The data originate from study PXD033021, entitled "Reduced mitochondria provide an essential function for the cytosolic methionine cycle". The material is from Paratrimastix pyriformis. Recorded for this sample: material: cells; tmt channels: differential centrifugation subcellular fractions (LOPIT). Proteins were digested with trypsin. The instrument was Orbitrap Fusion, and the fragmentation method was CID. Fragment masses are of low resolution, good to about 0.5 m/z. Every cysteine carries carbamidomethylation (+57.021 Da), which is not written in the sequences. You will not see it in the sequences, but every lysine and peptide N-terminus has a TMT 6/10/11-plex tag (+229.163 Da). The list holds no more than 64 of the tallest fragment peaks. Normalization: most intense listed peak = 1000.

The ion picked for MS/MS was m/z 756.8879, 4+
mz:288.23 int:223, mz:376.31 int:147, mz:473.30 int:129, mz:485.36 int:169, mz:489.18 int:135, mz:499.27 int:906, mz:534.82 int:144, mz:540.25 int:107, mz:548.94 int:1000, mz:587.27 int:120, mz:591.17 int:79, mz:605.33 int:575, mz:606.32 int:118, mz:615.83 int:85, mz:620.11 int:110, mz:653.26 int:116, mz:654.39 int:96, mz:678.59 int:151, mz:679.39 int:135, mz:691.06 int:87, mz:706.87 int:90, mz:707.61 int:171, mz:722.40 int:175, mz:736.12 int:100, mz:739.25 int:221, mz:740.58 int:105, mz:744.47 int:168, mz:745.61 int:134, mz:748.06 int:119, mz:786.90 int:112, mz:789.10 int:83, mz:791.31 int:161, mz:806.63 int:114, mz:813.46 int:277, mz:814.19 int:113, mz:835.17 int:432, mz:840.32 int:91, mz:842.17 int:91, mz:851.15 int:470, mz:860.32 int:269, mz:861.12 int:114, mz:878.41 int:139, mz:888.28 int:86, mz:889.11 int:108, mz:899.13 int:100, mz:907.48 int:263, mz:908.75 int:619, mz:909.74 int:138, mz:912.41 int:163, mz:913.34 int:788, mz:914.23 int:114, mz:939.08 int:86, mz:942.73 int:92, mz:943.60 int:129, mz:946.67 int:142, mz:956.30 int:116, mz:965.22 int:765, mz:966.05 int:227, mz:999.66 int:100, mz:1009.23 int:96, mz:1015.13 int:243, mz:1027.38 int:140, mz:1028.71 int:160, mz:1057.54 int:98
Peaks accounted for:
y2 288.23
y4 540.25
y5 653.26
y7 912.41
y8 1027.38
y14++ 806.63
y15++ 835.17
y16++ 908.75
y17++ 965.22
b3 587.27
b6 860.32
b7++ 499.27
b8++ 548.94
b9++ 605.33
b11++ 707.61
b14++ 851.15
b15++ 907.48
b17++ 999.66
b23+++ 913.34
Assignment: VEESGEHVIFGTGELALDCVLHDLR (almost certain)
PTMs: only the fixed ones; Cleavages seen: 14 of 24; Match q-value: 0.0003; From protein: Small nuclear ribonucleoprotein component (PAPYR_3939, A0ABQ8UKZ9); Residues: 668-692; Species: Paratrimastix pyriformis; Observed mass: 3023.522 Da; Order not shown by the fragments: V1-E3, S4-E6, T12-E14, A16-L17, C19-V20, H22-D23, L24-R25